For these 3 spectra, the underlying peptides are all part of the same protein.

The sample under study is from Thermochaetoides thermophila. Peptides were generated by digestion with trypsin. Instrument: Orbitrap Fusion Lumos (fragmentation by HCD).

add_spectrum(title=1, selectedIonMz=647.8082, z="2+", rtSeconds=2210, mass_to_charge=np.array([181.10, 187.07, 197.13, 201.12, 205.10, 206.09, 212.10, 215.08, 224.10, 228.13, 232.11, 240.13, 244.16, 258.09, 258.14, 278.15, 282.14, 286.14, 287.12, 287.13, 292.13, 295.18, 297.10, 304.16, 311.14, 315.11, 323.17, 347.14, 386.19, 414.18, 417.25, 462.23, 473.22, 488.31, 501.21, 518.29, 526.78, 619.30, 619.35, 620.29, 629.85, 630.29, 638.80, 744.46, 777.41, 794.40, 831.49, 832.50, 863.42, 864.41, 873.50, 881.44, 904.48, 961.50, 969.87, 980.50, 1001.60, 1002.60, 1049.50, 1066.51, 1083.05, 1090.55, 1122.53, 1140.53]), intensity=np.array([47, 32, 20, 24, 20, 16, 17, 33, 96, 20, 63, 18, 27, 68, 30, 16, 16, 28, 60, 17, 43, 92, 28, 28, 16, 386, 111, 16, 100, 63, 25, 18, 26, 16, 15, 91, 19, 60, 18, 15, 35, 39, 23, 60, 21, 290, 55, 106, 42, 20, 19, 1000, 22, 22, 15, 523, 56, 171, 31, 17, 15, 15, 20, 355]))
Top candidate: GPC[Carbamidomethyl]VSFETLER - 0.99
Peak identities: y7 = 881.44 | y8 = 980.50 | b3 = 315.11 | y9 = 1140.53 | y6 = 794.40 | a4 = 386.19 | y4 = 518.29 | internal PC[Carbamidomethyl] = 258.09 | b4 = 414.18 | y10++ = 619.30 | a3 = 287.12 | y7-H2O = 863.42 | b3-H2O = 297.10 | y2 = 304.16 | a5 = 473.22 | y3 = 417.25 | parent-H2O++ = 638.80 | y9-H2O = 1122.53 | y7-NH3 = 864.41 | y2-NH3 = 287.13 | internal C[Carbamidomethyl]VS = 347.14 | b5 = 501.21

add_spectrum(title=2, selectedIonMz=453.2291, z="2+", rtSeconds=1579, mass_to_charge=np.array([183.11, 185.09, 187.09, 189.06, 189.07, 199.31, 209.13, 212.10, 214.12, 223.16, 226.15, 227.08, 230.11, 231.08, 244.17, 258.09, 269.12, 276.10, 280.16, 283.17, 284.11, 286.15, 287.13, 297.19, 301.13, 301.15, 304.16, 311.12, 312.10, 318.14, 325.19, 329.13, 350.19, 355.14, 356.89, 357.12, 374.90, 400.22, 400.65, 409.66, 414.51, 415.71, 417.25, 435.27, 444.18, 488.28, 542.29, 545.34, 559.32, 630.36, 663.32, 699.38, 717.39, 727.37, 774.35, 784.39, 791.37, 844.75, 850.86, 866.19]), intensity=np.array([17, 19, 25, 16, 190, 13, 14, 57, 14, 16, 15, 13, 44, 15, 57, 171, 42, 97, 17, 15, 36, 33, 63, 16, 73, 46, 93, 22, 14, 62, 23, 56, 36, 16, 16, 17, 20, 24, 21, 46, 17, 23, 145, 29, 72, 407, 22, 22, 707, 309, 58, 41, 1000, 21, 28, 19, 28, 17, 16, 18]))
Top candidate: GMSAAAIER - 0.99
Peak identities: y7 = 717.39 | y5 = 559.32 | y4 = 488.28 | y6 = 630.36 | b2 = 189.07 | b3-H2O = 258.09 | y3 = 417.25 | b3 = 276.10 | y2 = 304.16 | y2-NH3 = 287.13 | internal SAA-H2O = 212.10 | b4-H2O = 329.13 | internal SAAA = 301.15 | internal SAA = 230.11 | y7-H2O = 699.38 | y7-H2O++ = 350.19 | y2-H2O = 286.15 | y3-NH3 = 400.22 | y8-H2O++ = 415.71 | y5-NH3 = 542.29 | y5++ = 280.16 | internal AAA = 214.12

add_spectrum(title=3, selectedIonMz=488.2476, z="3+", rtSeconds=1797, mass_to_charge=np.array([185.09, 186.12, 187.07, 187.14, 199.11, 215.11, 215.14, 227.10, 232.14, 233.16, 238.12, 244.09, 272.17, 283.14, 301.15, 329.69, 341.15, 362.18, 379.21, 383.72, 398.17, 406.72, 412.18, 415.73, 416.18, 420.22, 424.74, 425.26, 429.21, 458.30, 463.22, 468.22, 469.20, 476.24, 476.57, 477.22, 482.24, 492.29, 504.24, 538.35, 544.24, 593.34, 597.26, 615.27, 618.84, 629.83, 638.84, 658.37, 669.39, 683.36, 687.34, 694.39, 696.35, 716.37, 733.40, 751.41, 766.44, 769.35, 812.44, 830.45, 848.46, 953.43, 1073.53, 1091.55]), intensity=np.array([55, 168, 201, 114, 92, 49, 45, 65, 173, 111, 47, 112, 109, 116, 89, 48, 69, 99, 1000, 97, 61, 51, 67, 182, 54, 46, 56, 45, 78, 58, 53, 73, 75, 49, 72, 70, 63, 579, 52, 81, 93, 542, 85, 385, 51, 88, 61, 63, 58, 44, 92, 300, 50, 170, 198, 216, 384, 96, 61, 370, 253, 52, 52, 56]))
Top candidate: ADGKDQPGTTIFGR - 0.99
Peak identities: y3 = 379.21 | y4 = 492.29 | y5 = 593.34 | b6 = 615.27 | y8-H2O = 830.45 | y6 = 694.39 | y8 = 848.46 | y7 = 751.41 | b2 = 187.07 | y7-H2O = 733.40 | y8-H2O++ = 415.73 | y2 = 232.14 | internal GK = 186.12 | internal QPG = 283.14 | internal TI-CO = 187.14 | b3 = 244.09 | y3-NH3 = 362.18 | b8 = 769.35 | y13-H2O++ = 687.34 | internal DGK = 301.15 | y12-H2O++ = 629.83 | b6-H2O = 597.26 | internal GKDQ = 429.21 | b5-H2O = 469.20 | b10-H2O++ = 477.22 | internal DQP = 341.15 | parent-H2O+++ = 482.24 | y12++ = 638.84 | internal DQPG = 398.17 | y10 = 1091.55 | y8++ = 424.74 | internal DGKD = 416.18 | y10-H2O = 1073.53 | b10-H2O = 953.43 | y13++ = 696.35 | y2-NH3 = 215.11 | internal TI = 215.14

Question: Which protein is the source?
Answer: 3-hydroxy-3-methylglutaryl coenzyme A reductase (CTHT_0055290, G0SBZ0, Chaetomium thermophilum).

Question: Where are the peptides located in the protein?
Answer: ADGKDQPGTTIFGR (460-473), GPCVSFETLER (860-870), GMSAAAIER (1164-1172).

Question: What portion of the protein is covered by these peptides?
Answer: Sequence coverage is 3% (34 of 1175 residues).